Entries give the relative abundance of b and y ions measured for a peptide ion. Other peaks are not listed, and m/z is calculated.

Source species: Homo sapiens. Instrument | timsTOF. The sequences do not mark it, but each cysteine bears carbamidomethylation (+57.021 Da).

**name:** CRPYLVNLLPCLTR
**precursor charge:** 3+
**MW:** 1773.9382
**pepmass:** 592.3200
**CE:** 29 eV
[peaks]
323.671 <91> <y5 2+>
452.229 <96> <b7 2+>
508.771 <52> <b8 2+>
549.281 <17> <y4>
577.255 <20> <b4>
646.334 <58> <y5>
690.339 <100> <b5>
759.418 <35> <y6>
789.408 <30> <b6>
872.502 <8> <y7>
903.451 <69> <b7>
986.545 <20> <y8>
1016.535 <36> <b8>
1129.619 <15> <b9>
1226.671 <26> <b10>
$$$$

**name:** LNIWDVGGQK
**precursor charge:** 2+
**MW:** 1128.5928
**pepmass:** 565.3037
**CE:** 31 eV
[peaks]
228.134 <51> <b2>
332.193 <23> <y3>
341.218 <51> <b3>
389.214 <65> <y4>
488.283 <70> <y5>
527.298 <22> <b4>
603.310 <88> <y6>
642.325 <24> <b5>
789.389 <74> <y7>
902.473 <100> <y8>
1016.516 <26> <y9>
$$$$

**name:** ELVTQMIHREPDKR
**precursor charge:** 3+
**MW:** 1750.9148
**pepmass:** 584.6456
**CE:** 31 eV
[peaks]
243.134 <100> <b2>
303.214 <37> <y2>
469.252 <34> <y7 2+>
525.794 <46> <y8 2+>
554.800 <46> <b9 2+>
591.314 <86> <y9 2+>
702.349 <67> <b6>
705.867 <62> <y11 2+>
755.401 <21> <y12 2+>
789.409 <27> <b13 2+>
811.943 <38> <y13 2+>
815.433 <38> <b7>
$$$$

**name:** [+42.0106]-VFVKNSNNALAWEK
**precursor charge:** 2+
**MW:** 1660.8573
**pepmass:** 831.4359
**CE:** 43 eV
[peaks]
462.235 <49> <y3>
646.356 <34> <y5>
717.393 <100> <y6>
831.436 <75> <y7>
945.479 <26> <y8>
1016.516 <49> <b9>
1200.637 <41> <b11>
$$$$

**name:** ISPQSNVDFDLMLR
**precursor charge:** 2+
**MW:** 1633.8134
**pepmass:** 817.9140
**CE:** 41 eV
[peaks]
532.328 <97> <y4>
627.310 <85> <b6>
647.354 <78> <y5>
794.423 <82> <y6>
909.450 <60> <y7>
988.473 <87> <b9>
1008.518 <19> <y8>
1122.561 <70> <y9>
1209.593 <100> <y10>
$$$$

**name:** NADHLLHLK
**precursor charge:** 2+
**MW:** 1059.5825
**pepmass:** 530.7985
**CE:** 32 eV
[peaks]
260.197 <44> <y2>
301.114 <36> <b3>
397.256 <39> <y3>
438.173 <100> <b4>
510.340 <58> <y4>
551.257 <73> <b5>
623.424 <46> <y5>
664.341 <36> <b6>
760.483 <58> <y6>
801.400 <56> <b7>
875.510 <32> <y7>
914.484 <42> <b8>
$$$$

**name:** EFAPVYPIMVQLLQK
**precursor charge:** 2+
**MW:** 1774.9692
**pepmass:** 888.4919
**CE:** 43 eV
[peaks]
275.171 <56> <y2>
277.118 <43> <b2>
348.155 <47> <b3>
445.208 <32> <b4>
501.340 <100> <y4>
544.277 <77> <b5>
629.398 <41> <y5>
707.340 <34> <b6>
804.393 <13> <b7>
859.507 <32> <y7>
917.477 <14> <b8>
1069.644 <55> <y9>
1147.586 <48> <b10>
1232.707 <15> <y10>
1331.776 <27> <y11>
$$$$

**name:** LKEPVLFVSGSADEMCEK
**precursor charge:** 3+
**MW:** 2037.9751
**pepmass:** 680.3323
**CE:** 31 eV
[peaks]
567.227 <10> <y4>
680.434 <73> <b6>
786.358 <10> <y14 2+>
811.296 <23> <y6>
827.503 <59> <b7>
969.365 <100> <y8>
$$$$